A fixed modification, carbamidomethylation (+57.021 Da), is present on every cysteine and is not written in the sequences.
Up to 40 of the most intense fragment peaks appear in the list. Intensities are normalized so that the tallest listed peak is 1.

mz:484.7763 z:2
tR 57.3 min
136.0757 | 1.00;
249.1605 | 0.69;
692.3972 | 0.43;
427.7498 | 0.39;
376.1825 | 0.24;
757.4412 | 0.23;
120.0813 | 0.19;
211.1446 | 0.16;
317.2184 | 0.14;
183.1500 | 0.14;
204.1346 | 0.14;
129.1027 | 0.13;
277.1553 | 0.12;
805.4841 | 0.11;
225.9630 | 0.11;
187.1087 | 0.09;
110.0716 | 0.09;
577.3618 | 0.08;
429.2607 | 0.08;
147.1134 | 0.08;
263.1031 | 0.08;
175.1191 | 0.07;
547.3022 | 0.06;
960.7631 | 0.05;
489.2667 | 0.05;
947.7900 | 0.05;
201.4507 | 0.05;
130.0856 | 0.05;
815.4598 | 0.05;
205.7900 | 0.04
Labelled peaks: {"120.0813": "imm. F", "129.1027": "y1-H2O", "130.0856": "y1-NH3", "136.0757": "imm. Y", "147.1134": "y1", "187.1087": "y2-NH3", "204.1346": "y2", "249.1605": "a2", "263.1031": "int. DF", "277.1553": "b2", "317.2184": "y3", "692.3972": "y6", "805.4841": "y7"}
Interpretation: YLDFLIGK [99%]
Modifications: none; Mass error: +0.2 ppm; Bonds covered: 5 of 7; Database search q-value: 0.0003; Precursor neutral mass: 967.538 Da; Stretches of unproven order: D3-L5

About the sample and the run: The biological source of the sample is Scophthalmus maximus. Recorded for this sample: material: liver lipid droplets; time: 48 hours post-injection; treatment: PBS injection (control). Peptides were produced with trypsin as the protease. These are HCD spectra acquired on Q Exactive HF.